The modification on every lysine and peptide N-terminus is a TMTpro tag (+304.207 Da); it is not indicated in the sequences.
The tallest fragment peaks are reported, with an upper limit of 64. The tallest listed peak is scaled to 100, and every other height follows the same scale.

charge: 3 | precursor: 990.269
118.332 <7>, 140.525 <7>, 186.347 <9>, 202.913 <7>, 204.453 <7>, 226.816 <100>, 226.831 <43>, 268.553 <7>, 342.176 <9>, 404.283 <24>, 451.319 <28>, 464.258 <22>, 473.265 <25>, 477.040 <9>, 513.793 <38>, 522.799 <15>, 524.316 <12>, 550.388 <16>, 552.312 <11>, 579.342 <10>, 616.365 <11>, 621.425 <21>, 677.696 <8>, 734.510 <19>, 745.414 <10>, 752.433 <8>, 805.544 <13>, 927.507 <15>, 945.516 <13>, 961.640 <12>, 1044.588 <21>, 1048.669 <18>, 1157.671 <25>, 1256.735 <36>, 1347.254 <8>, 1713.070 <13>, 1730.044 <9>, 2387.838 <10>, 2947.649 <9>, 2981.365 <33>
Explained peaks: 404.283 = b1 | 451.319 = y1 | 550.388 = y2 | 616.365 = b3 | 621.425 = y3 | 734.510 = y4 | 805.544 = y5 | 927.507 = b6-H2O | 945.516 = b6 | 961.640 = y7 | 1044.588 = b7 | 1048.669 = y8 | 1157.671 = b8 | 1256.735 = b9 | 1713.070 = y16
Best match: VPDLDTVIVPIGGGGLISGVALAVK - almost certain, 99%
PTMs: only the fixed ones
Share of listed intensity explained: 40%
Cleavages seen: 13 of 24
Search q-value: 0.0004
Neutral mass: 2967.785 Da
Stretches of unproven order: P2-D3, L4-T6, P10-I17, G19-V20

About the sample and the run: Species: Bdellovibrio bacteriovorus HD100. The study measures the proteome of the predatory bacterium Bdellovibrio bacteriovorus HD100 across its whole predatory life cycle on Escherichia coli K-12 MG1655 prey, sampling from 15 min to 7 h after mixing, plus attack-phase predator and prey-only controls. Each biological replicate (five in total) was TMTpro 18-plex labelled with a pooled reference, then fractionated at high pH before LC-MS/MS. Sample conditions: strain: HD100 and K-12 MG1655; material: cell pellet; genotype: wild type; medium: Ca/HEPES buffer. The peptides come from proteins digested with trypsin. Acquired on Orbitrap Fusion Lumos.